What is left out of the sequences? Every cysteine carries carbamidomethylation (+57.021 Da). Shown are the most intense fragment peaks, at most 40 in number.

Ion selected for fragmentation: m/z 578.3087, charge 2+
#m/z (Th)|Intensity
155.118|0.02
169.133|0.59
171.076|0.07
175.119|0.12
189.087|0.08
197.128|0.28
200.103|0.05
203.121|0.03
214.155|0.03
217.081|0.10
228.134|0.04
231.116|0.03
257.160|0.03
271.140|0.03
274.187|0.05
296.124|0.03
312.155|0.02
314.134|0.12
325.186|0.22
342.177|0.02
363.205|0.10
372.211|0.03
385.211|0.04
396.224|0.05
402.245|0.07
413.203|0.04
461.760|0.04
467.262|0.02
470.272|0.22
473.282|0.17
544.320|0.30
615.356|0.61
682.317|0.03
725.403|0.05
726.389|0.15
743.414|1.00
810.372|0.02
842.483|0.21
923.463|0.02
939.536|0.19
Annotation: y7 at 743.414, y6 at 615.356, internal PV-CO at 169.133, y5 at 544.320, internal PV at 197.128, y9++ at 470.272, internal PVQ at 325.186, y8 at 842.483, y9 at 939.536, y4 at 473.282, y7-NH3 at 726.389, y1 at 175.119, b3 at 314.134, b2 at 217.081, a2 at 189.087, y3 at 402.245, y2 at 274.187, internal PVQA at 396.224, internal QA at 200.103, y9-NH3++ at 461.760, b4 at 413.203, internal VQ at 228.134, a4 at 385.211, b3-H2O at 296.124, internal QAA at 271.140, y7++ at 372.211, y2-NH3 at 257.160, internal PVQAA at 467.262, internal DPV at 312.155, internal QAAA at 342.177
Top candidate: TDPVQAAAQVR (secure)
Calculated monoisotopic mass: 1154.6044 Da
Precursor mass error: -1.3 ppm
Share of listed intensity explained: 92%
Bond coverage: 9 of 10
Protein match: Methionine--tRNA ligase (metG, Q5LTL1)
Residues: 483-493
Observed mass: 1154.603 Da
Order not shown by the fragments: T1-D2

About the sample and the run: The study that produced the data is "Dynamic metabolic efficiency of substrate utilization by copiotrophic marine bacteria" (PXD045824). Species in the dataset: Alteromonas macleodii and Ruegeria pomeroyi DSS-3. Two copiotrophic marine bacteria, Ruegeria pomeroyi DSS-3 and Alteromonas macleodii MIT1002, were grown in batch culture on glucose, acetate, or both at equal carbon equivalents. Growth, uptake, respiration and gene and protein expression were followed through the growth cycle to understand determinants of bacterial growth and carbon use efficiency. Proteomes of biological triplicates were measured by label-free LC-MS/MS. Proteins were digested with trypsin. MS/MS acquired on Orbitrap Fusion.